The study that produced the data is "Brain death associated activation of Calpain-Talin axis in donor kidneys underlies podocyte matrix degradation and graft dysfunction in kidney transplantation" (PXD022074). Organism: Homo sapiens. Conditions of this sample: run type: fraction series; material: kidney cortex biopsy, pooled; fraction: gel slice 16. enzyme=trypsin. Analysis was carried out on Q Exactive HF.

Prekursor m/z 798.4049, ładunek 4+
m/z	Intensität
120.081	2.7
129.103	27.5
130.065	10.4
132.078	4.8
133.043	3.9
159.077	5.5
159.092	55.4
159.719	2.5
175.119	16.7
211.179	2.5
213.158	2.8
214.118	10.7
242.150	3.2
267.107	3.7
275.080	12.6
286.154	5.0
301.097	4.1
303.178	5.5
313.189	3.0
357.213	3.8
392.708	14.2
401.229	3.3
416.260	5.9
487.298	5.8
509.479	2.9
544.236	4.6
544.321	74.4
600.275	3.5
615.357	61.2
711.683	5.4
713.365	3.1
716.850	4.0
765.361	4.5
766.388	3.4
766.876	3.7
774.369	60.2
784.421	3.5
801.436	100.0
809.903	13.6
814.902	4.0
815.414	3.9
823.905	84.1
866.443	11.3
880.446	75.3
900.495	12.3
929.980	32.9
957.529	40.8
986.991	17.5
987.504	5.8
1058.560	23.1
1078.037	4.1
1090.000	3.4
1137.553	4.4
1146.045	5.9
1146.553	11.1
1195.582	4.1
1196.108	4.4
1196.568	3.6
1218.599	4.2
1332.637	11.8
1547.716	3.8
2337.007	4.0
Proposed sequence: KVESFEEVAREGADVIVNC[Carbamidomethyl]TGVWAGALQR (confident)
Mods: carbamidomethylation on C19
Calculated mass: 3189.5877 Da
Mass error: +0.9 ppm
Cleavages seen: 17 of 28
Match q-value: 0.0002
From protein: D-amino-acid oxidase (DAO, P14920)
Taxon: Homo sapiens
Observed mass: 3189.590 Da
Marked peaks:
ion	m/z
immonium F	120.081
immonium C(cam)	133.043
internal TG	159.077
immonium W	159.092
y1	175.119
internal VI	213.158
internal VN	214.118
internal LQ	242.150
internal NC[Carbamidomethyl]	275.080
y2-17	286.154
y2	303.178
internal ALQ	313.189
b3	357.213
y7-17^2	392.708
y7^2	401.229
y3	416.260
y4	487.298
y5	544.321
y6	615.357
b19^3	711.683
b13^2	716.850
b14-18^2	765.361
b14^2	774.369
y7-17	784.421
y7	801.436
b15-18^2	814.902
b15^2	823.905
b16^2	880.446
y8	900.495
b17^2	929.980
y9	957.529
b18^2	986.991
y10	1058.560
y20-17^2	1078.037
b21-17^2	1137.553
b21^2	1146.045
b21^2+i	1146.553
b22^2	1195.582
y11	1218.599
y12	1332.637
b14	1547.716